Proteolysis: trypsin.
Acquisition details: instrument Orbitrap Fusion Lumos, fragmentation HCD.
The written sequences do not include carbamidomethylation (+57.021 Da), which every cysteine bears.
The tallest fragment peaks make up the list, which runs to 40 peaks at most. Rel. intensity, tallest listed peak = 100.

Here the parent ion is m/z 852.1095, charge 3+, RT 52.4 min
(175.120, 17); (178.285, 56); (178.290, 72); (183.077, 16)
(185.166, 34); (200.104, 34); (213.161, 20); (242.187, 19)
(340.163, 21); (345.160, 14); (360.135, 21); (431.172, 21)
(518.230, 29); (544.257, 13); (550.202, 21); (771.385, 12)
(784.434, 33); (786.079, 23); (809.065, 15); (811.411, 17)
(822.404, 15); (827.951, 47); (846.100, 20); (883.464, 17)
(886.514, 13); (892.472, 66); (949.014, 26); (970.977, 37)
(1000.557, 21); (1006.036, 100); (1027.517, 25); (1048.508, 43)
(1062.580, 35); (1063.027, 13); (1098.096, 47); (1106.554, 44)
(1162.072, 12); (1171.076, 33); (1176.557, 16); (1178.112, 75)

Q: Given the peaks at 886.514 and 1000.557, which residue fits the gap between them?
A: Spacing 114.043 -> asparagine (N), residue mass 114.043.

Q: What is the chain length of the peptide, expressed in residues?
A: Residues: 23.

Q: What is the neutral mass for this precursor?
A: 2553.307 Da = 3 × (m/z − 1.00728).

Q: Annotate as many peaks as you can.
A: y18^2+ 1006.036; y21^2+ 1178.112; y16^2+ 892.472; y15^2+ 827.951; y20^2+ 1098.096; y19^2+ 1062.580; b2 200.104; int LV-CO 185.166; y14^2+ 784.434; y17^2+ 949.014; b4 431.172; y9 1000.557; b3 360.135; int LV 213.161; precursor-H2O^3+ 846.100; int KL 242.187; y1 175.120; y16-H2O^2+ 883.464; b2-NH3 183.077; int CAI 345.160; y8 886.514; b5 544.257; b7 771.385

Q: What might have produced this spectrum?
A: {"AQCAINIESPNDKLNSNLNLVAR": "very strong, 99%"}

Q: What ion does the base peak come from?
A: The signal at m/z 1006.036 corresponds to y18^2+, namely the last 18 residues (NIESPNDKLNSNLNLVAR), charge 2+.

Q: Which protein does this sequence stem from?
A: Protein YhjJ (yhjJ, P37648), residues 334 to 356.

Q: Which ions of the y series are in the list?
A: y1, y8, y9, y14, y15, y16, y17, y18, y19, y20 and y21.

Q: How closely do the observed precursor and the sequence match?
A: theoretical_mz=852.1063; error=+3.8 ppm.